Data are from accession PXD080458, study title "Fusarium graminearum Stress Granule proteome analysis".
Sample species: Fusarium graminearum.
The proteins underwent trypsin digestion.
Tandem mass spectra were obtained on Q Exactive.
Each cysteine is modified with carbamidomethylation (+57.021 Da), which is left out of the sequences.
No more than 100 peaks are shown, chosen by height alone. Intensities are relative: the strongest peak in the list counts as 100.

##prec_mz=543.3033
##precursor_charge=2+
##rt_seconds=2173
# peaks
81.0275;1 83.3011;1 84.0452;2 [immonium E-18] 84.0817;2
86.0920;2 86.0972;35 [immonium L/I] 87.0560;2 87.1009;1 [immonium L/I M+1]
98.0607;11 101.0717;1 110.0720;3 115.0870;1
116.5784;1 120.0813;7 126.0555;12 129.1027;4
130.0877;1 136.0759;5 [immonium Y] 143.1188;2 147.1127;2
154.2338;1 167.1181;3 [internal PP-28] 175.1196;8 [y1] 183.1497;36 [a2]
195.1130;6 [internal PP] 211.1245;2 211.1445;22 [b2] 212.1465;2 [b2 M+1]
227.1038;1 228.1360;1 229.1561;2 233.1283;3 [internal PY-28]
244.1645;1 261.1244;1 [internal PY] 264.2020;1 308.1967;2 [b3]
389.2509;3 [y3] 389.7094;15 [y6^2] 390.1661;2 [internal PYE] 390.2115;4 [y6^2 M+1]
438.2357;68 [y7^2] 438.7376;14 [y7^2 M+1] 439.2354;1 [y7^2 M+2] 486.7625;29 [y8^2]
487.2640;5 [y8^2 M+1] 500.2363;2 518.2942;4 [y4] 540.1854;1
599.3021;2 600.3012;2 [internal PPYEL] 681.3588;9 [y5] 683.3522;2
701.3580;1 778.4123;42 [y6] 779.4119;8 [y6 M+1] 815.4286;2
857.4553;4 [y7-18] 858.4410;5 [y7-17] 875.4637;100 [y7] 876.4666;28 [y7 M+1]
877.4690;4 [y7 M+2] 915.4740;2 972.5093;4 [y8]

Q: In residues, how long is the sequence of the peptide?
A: A total of 9 residues.

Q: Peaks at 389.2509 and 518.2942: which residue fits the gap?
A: Delta = 129.0433; match: glutamate (E) (residue mass 129.0426).

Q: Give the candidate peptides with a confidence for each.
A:
#1 LPPPYELTR (prob. 0.99)

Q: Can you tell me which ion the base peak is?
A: m/z 875.4637 is labelled y7, which refers to the last 7 residues (PPYELTR), charge 1+.

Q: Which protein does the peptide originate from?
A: NAD(P)-binding domain-containing protein (FUG_LOCUS452749, A0A2H3GBE9, Gibberella zeae), residues 164 to 172.